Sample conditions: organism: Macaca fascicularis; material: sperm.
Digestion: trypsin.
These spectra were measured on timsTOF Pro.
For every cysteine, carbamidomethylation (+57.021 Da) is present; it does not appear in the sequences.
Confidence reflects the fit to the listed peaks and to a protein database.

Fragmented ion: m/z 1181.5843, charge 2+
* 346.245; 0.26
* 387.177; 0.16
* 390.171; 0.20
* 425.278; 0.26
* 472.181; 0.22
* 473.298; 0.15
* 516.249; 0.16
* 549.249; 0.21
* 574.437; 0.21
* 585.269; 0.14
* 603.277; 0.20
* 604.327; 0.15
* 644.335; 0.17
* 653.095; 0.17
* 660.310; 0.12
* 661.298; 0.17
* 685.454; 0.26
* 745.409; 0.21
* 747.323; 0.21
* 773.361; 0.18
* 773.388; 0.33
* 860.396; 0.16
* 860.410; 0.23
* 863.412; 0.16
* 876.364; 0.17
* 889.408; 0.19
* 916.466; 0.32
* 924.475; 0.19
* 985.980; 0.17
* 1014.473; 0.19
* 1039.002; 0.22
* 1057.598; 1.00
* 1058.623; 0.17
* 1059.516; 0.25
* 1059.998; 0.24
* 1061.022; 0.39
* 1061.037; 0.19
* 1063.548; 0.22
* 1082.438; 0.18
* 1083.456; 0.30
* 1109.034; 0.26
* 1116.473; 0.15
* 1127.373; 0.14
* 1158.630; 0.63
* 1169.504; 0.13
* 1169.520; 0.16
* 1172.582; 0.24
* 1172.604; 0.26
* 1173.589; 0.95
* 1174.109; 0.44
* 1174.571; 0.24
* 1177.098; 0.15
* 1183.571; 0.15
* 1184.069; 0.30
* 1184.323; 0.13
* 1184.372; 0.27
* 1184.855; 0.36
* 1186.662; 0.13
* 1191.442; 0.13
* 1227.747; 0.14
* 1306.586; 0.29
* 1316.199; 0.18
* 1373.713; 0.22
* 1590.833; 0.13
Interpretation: IELCSGLSEGGTTPSMGVLQVVK 90%
Elemental formula: C100H172N26O35S2 | Precursor error: -16.1 ppm | Cleavages seen: 10 of 22 | Observed mass: 2361.154 Da
Annotation:
473.298	y4
516.249	b4
585.269	b5-H2O
603.277	b5
660.310	b6
685.454	y6
773.388	b7
860.410	b8
1057.598	y10
1158.630	y11
1172.604	p-H2O++
1373.713	y14